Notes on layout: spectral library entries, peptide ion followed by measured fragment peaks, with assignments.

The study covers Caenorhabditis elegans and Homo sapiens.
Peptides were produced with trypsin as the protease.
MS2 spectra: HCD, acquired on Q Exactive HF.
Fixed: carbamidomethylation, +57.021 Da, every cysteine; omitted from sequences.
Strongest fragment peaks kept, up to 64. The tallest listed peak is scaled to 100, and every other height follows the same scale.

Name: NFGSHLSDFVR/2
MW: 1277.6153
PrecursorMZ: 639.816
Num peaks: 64
101.071 12
102.055 22
110.072 67 immonium H
115.087 11
120.081 90 immonium F
129.102 37
130.065 11
130.087 14
133.065 13
136.076 49
142.086 21
143.081 15
143.118 12
147.113 36
150.091 10
157.097 30
159.092 43
173.129 13
175.119 52 y1
185.092 13
185.165 11
187.108 100
187.144 15
197.128 18
199.181 21
201.087 8
201.123 23
205.100 13
215.139 27
217.102 10
225.099 8
226.119 9
229.119 8
234.123 50 a2
243.132 9
249.160 12
258.142 16
261.156 11
262.115 18
276.156 25
288.203 19
319.140 9 b3
421.257 29 y3
437.232 28 y7^2+
509.260 19 y9^2+
582.794 11 y10^2+
587.788 10
622.298 8
623.314 47 y5
631.297 10 precursor-NH3^2+
714.365 13
732.369 20
736.403 41 y6
748.419 9
763.397 10
803.407 13
868.474 11
873.455 18 y7
904.451 17
932.449 40
960.502 13
975.488 18
1003.485 18
1017.513 34 y9
Assignment confidence: confident, 99%

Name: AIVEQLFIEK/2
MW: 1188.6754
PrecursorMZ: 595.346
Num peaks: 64
84.045 8 immonium E-H2O
84.081 7 immonium K-NH3
86.097 100 immonium L/I
101.071 11 immonium Q
102.055 6 immonium E
110.072 17
120.081 30 immonium F
129.103 12 y1-H2O
130.087 9 y1-NH3
136.076 16
147.113 15 y1
157.134 33 a2
158.092 5
171.113 4
171.149 4
173.129 11
175.119 30
183.113 13
185.129 19 b2
187.108 5
199.108 4
201.123 28
217.133 6
221.128 4
229.118 25
230.082 5
231.113 4
245.128 4
246.145 7
258.145 12 y2-H2O
272.172 5
276.113 71
276.154 6 y2
288.113 49
298.140 6
305.139 24
316.108 13
324.129 12
329.663 4
347.203 5
357.177 5 internal-VEQ
387.146 5
389.242 5 y3
404.171 5
423.201 6
426.247 6
427.230 19
444.257 100
448.161 5
519.197 6
545.236 11
557.341 35
561.245 6
628.378 45
658.320 8
664.267 9
682.279 8
685.322 5
729.355 6
800.396 5
906.501 5 y7
960.509 19
976.444 5
1075.531 15
Assignment confidence: confident, 99%

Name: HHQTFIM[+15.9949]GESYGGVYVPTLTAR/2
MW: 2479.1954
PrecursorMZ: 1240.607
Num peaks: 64
175.119 21 y1
202.109 7
213.087 7
247.130 10 a2
257.749 5
258.097 42
266.124 13 internal-HQ
275.125 100 b2
302.728 9
347.203 9 y3
385.173 48 b3-H2O
397.257 6
403.183 20 b3
452.226 6
486.222 9 b4-H2O
511.299 10
610.378 7
627.326 7
633.290 11 b5-H2O
638.252 5
641.356 7 y6-NH3
651.299 10 b5
658.390 63 y6
658.598 17
736.388 8 a6
757.460 7 y7
764.377 12 b6
899.365 5
920.522 12 y8
953.452 6
981.440 12
1005.937 6
1082.500 6
1094.530 12 y20-H2O^2+
1133.624 17 y11
1140.569 15
1172.055 12 y21^2+
1172.574 19
1191.577 8
1199.596 8
1200.085 19
1200.603 9
1208.612 44
1222.583 9
1223.594 22
1224.578 8
1231.572 11
1383.713 19 y13
1569.772 22 y15
1652.839 28
1653.812 16
1716.806 8 y16
1758.816 10 b16-CH4SO
1765.875 15
1766.905 10
1912.947 11
1913.977 12
2013.999 17
2079.000 10
2125.013 10
2142.110 25
2143.082 27
2206.090 11 y20
2207.041 12
Assignment confidence: confident, 99%

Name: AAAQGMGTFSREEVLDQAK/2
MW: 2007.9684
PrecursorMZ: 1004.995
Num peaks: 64
138.055 17
143.082 40 b2
147.113 49 y1
152.057 20
168.065 18
169.098 17
175.119 41
200.103 40 internal-AQ
201.124 15 y2-NH3
204.087 29
204.136 18
210.051 41
214.119 19 b3
218.150 78 y2
229.117 19 internal-EV
230.116 13
231.146 14
242.875 15
243.135 14
244.092 25 internal-DQ
257.126 15 internal-AQG
258.111 15
258.172 14
261.157 27
302.709 13
312.050 19
328.198 34 y3-H2O
329.183 55 y3-NH3
346.209 40 y3
357.177 31 internal-LDQ
399.198 14 b5
454.240 14
461.236 41 y4
574.321 33 y5
668.804 18 b13^2+
718.350 16
740.355 16
752.369 14
757.347 39
910.433 17
920.412 38
933.956 20 y17^2+
954.503 20
970.501 26
972.476 41
982.419 18
986.492 40
995.981 41 precursor-H2O^2+
1164.570 17
1175.572 16
1322.604 21
1336.586 52 b13
1422.699 15 y12
1435.657 36 b14
1479.752 24 y13
1520.787 17
1521.706 25
1548.740 30 b15
1549.770 20
1663.755 100 b16
1664.780 27
1667.790 29 y15
1791.813 27 b17
1862.811 19
Assignment confidence: confident, 99%